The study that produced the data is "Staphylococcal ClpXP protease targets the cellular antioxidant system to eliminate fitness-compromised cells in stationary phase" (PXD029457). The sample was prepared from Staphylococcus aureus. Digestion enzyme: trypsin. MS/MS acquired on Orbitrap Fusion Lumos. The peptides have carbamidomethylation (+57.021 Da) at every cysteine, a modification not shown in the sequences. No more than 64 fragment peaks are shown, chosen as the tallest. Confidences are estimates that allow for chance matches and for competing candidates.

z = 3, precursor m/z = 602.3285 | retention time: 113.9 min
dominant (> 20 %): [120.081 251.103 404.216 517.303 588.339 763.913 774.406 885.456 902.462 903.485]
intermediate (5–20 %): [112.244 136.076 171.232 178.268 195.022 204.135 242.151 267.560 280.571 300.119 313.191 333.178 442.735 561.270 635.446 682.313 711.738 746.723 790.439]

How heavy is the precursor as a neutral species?
1803.964 Da = 3 × (m/z − 1.00728).

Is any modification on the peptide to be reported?
No, none.

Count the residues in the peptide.
17 residues long.

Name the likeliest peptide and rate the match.
LFTSEVILQGEAIAEGK
Confidence: near certain, 99%

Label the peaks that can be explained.
774.41 -> y8+; 902.46 -> y9+; 404.22 -> y4+; 517.30 -> y5+; 120.08 -> imm(F); 763.91 -> y15-H2O++; 588.34 -> y6+; 790.44 -> b7+; 333.18 -> y3+; 204.14 -> y2+; 242.15 -> internal LQ